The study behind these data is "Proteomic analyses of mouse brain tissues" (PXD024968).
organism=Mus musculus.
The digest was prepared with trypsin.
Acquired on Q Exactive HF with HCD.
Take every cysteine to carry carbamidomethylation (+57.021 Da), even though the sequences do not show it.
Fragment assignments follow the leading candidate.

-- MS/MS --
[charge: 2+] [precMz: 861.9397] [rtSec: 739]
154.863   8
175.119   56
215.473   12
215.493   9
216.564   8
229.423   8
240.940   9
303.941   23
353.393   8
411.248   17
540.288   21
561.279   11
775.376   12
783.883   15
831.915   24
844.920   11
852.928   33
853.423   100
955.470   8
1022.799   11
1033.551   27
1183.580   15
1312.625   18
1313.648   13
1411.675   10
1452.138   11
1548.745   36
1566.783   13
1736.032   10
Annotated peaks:
y1 +R: 175.119
y3 +VH: 411.248
y4 +E: 540.288
y8: 1033.551
y12: 1566.783
y12++: 783.883
b4: 561.279
b7 +EHK: 955.470
b9 +VE: 1183.580
b10 +E: 1312.625
b11 +V: 1411.675
b12 +H: 1548.745
y12-NH3++: 775.376
precursor-H2O++: 852.928
precursor-NH3++: 853.423
Shortlist:
  RFQEEHKVEEVHR (confident)
Molecular formula: C74H115N25O23; Calculated monoisotopic mass: 1721.8598 Da; Matched intensity: 70%; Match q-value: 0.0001; Stretches of unproven order: F2-E4, H6-K7, V8-E9